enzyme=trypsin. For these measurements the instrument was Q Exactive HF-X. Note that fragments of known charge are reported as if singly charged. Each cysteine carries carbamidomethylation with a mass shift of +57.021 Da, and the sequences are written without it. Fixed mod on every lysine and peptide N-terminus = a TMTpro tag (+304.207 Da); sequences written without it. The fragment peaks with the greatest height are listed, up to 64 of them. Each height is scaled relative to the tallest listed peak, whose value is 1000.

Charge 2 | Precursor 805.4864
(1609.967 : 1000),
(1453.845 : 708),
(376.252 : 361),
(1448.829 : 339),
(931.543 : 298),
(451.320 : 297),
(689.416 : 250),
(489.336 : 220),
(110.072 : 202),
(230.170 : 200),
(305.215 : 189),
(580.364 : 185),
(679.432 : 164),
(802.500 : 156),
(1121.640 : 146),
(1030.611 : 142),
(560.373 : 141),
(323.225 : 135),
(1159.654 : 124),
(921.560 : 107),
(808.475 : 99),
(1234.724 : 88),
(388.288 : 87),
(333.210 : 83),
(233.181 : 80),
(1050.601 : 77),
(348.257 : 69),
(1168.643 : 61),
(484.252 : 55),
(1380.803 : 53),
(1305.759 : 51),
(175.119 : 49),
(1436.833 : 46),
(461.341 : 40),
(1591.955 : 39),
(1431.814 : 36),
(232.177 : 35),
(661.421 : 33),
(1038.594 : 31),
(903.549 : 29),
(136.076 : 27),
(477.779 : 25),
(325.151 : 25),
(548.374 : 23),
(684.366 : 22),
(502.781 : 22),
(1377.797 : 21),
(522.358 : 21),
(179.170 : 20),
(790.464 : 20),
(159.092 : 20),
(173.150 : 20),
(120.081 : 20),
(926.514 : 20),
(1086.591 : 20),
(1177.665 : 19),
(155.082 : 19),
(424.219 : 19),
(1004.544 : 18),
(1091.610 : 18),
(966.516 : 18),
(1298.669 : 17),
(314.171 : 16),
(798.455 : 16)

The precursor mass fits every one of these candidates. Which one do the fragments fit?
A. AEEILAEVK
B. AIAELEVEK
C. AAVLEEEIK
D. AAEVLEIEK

B, which is AIAELEVEK. Series b and y, matched ions: 6 for A, 16 for B, 4 for C and 6 for D.

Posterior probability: 0.99
Assignments: 451.320 is y1; 580.364 is y2; 679.432 is y3; 808.475 is y4; 921.560 is y5; 1050.601 is y6; 1121.640 is y7; 1234.724 is y8; 376.252 is b1; 489.336 is b2; 560.373 is b3; 689.416 is b4; 802.500 is b5; 931.543 is b6; 1030.611 is b7; 1159.654 is b8; 661.421 is y3-18; 790.464 is y4-18; 903.549 is y5-18; 348.257 is a1; 461.341 is a2; 1609.967 is prec; 314.171 is int(IAE); 305.215 is cleaved tag